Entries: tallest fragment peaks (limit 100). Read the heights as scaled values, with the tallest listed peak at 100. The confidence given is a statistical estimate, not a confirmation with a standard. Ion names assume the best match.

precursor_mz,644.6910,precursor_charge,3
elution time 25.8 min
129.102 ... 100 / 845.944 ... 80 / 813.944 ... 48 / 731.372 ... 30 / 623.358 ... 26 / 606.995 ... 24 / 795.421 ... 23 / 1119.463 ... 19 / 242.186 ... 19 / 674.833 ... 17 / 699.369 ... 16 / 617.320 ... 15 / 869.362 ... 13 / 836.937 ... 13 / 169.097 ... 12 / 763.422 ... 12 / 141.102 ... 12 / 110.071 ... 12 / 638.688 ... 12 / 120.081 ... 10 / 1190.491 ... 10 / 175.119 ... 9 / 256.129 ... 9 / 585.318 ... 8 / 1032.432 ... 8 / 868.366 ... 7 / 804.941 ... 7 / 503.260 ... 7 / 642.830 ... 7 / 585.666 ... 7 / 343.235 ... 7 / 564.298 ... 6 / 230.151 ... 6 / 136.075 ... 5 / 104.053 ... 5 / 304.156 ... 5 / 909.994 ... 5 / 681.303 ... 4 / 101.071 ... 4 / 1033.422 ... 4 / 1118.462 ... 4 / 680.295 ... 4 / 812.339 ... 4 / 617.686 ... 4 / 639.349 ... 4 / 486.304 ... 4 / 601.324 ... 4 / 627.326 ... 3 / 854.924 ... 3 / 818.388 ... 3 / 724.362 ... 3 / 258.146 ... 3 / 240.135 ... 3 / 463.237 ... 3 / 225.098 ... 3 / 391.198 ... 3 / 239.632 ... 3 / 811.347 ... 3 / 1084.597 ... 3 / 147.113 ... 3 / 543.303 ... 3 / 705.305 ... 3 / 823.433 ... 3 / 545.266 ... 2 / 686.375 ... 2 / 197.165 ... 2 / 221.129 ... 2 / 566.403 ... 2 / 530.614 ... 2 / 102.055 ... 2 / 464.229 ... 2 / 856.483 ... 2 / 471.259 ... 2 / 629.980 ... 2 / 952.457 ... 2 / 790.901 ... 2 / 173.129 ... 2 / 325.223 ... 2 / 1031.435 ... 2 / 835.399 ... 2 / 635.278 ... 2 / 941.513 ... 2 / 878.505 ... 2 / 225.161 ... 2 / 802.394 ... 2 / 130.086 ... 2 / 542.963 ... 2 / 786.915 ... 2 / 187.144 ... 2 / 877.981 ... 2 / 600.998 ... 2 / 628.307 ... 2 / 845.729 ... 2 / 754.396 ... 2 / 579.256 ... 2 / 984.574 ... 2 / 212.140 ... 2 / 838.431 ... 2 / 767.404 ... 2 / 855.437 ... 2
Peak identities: immonium E = 102.055; immonium M = 104.053; y1 = 175.119; b2-NH3 = 225.161; y3(2+) = 239.632; b2 = 242.186; y4(2+) = 304.156; b3-H2O = 325.223; b3 = 343.235; y8-CH4SO(2+) = 471.259; y8(2+) = 503.260; y13(3+) = 530.614; y4-CH4SO = 543.303; y14(3+) = 564.298; b5-H2O = 566.403; y10-CH4SO(2+) = 585.318; y15(3+) = 606.995; y10(2+) = 617.320; precursor-CH4SO(3+) = 623.358; precursor-H2O(3+) = 638.688; y11-CH4SO(2+) = 642.830; y11(2+) = 674.833; y5-NH3 = 705.305; y12(2+) = 731.372; y13-CH4SO(2+) = 763.422; y13-NH3(2+) = 786.915; y13(2+) = 795.421; y14-CH4SO(2+) = 813.944; y6-NH3 = 818.388; y6 = 835.399; y14-H2O(2+) = 836.937; y14(2+) = 845.944; y15(2+) = 909.994; y8-CH4SO = 941.513; b9 = 984.574
First choice: LKTKLDVEGILDEM[Oxidation]RR 0.99
PTMs: oxidation on M14; Formula: C82H146N24O27S; Cleavages seen: 12 of 15; Protein's organism: Akkermansia muciniphila; Neutral mass: 1931.051 Da; Residues the ladder does not order: V7-E8, L11-D12, M14-R15

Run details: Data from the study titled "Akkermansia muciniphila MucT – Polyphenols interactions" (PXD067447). Origin (species): Akkermansia muciniphila ATCC BAA-835. Conditions of this sample: strain: MucT (ATCC BAA-835); material: cells; medium: basal medium; treatment: vehicle control; time: 21 h. Proteolysis: trypsin. The measurements used Orbitrap Exploris 480 as the mass spectrometer and HCD for fragmentation.